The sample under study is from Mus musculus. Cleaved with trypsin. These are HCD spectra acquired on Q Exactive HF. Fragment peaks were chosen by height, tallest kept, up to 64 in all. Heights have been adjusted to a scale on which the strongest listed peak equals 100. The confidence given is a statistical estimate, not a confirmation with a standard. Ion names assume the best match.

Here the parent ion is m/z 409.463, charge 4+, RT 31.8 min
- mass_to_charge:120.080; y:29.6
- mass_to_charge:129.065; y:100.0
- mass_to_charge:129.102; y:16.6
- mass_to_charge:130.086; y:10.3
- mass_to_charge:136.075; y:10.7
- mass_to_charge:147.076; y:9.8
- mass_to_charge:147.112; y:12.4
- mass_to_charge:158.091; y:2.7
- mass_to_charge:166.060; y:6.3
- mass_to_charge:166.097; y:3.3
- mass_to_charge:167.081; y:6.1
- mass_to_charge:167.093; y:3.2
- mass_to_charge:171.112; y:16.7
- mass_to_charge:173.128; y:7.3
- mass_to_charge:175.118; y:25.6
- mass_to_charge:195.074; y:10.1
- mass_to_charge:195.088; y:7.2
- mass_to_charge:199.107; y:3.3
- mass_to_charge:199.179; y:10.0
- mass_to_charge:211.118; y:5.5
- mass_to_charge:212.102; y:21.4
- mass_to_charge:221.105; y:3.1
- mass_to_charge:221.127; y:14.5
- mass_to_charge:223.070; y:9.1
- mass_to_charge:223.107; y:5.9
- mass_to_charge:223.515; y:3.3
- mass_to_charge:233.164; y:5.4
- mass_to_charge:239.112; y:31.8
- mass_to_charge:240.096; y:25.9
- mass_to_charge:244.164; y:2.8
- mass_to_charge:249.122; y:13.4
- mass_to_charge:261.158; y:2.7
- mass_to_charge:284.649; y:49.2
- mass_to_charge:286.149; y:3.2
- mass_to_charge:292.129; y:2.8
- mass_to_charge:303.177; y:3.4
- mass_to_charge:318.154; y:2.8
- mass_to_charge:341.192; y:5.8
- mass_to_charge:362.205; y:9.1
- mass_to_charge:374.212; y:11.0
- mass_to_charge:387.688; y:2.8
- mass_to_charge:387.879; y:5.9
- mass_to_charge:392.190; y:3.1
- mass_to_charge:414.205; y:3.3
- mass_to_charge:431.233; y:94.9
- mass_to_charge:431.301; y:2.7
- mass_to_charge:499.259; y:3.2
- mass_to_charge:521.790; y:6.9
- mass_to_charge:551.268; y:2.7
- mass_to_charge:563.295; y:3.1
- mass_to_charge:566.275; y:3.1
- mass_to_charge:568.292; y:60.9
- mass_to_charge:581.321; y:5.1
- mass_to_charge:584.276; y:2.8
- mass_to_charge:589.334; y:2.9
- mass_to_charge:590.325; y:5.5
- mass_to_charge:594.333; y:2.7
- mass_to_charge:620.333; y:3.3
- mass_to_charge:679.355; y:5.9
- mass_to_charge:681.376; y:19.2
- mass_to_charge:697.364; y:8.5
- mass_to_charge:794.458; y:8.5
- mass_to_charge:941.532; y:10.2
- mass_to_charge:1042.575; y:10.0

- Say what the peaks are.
  175.118,y1 +R
303.177,y2 +Q
374.212,y3 +A
431.233,y4 +G
568.292,y5 +H
284.649,y5++
681.376,y6 +I
341.192,y6++
794.458,y7 +L
941.532,y8 +F
1042.575,y9 +T
521.790,y9++
590.325,y10++ +H
158.091,y1-NH3
286.149,y2-NH3
414.205,y4-NH3
551.268,y5-NH3
240.096,b2-H2O
129.065,int GA
167.093,int HG-CO
171.112,int PT-CO
195.088,int HG
199.107,int PT
211.118,int TH-CO
221.127,int TF-CO
233.164,int FL-CO
239.112,int TH
249.122,int TF
261.158,int FL
362.205,int TFL
584.276,int PTHTF
697.364,int PTHTFL
120.080,F immonium

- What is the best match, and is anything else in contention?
  - EQPTHTFLIHGAQR	almost certain

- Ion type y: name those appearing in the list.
  y1, y2, y3, y4, y5, y6, y7, y8, y9 and y10.